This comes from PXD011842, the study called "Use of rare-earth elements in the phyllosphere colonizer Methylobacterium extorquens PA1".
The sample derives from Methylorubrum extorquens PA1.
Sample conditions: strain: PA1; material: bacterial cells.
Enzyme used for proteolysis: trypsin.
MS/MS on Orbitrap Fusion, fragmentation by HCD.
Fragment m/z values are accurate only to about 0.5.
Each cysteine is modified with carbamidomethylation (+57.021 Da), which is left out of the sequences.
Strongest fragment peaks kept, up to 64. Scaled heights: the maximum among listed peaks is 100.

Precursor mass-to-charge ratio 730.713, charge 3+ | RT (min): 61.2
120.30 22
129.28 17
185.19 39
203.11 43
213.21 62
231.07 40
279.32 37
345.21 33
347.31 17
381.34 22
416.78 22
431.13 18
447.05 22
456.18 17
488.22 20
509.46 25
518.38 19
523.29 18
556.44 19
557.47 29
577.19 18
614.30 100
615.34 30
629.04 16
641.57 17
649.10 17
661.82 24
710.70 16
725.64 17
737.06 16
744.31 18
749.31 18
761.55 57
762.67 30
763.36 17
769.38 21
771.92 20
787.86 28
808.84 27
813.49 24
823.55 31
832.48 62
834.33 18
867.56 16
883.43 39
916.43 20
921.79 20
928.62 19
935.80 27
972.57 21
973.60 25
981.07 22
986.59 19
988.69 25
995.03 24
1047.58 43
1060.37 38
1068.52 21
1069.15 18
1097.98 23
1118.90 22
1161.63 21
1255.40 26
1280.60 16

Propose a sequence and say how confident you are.
MVSEVATGKAEVGVAFGPDVAR, probability 99%

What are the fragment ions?
Imm-F at 120.30; a2 at 203.11; b2-H2O at 213.21; b2 at 231.07; y5++ at 279.32; y3 at 345.21; y7++ at 381.34; y8++ at 416.78; b4 at 447.05; y5 at 557.47; y6 at 614.30; y6 isotope at 615.34; y15++ at 737.06; y7 at 761.55; y7 isotope at 762.67; y16++ at 787.86; y8 at 832.48; y10 at 988.69

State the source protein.
Methanol oxidation system protein MoxJ (moxJ, A0AAX3WCM5), residues 205 to 226; it is shared, with other genes numbering 2.

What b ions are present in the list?
b2 and b4.

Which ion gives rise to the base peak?
The peak at m/z 614.30 is assigned to y6, which represents the last 6 residues (GPDVAR), charge 1+.